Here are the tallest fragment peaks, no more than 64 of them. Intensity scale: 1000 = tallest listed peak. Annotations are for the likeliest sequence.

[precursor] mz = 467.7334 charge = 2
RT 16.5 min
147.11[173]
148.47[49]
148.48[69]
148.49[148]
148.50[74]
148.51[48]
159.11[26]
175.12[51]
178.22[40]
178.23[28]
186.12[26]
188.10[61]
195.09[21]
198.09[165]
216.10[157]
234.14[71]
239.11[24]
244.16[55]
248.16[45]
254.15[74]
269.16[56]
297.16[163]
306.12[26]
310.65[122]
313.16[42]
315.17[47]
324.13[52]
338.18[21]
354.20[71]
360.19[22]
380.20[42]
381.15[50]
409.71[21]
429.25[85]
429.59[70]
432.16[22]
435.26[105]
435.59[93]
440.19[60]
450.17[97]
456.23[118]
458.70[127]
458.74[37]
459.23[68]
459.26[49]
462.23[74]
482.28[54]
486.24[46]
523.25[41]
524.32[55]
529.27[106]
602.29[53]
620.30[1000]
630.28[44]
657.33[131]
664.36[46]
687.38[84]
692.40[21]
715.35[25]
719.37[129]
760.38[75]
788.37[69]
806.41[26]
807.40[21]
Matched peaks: [(175.12, "y1"), (523.25, "y5"), (620.30, "y6"), (310.65, "y6(2+)"), (719.37, "y7"), (360.19, "y7(2+)"), (216.10, "b2"), (315.17, "b3"), (602.29, "y6-H2O"), (198.09, "b2-H2O"), (297.16, "b3-H2O"), (188.10, "a2")]
Match: NTVPSSSSR
Confidence in the match: 98%
Modified residues: none
Precursor mass error: +0.7 ppm
Cleavages seen: 4 of 8
Protein match: NKAP domain containing 1 (Nkapd1, E9PUQ3)
Organism: Mus musculus
Order not fixed by the main ion series: N1-T2

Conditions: Organism: Mus musculus. Conditions of this sample: strain: TSGFP trophoblast stem cell line; material: trophoblast stem cells; genotype: Tbl1x-3xFlag overexpression; treatment: PD0325901; dose: 3 µM; extract: anti-FLAG co-immunoprecipitation of nuclear extract, on-bead digest; method: Orbitrap Fusion Lumos. The proteins had been digested by trypsin. MS/MS fragmentation: HCD.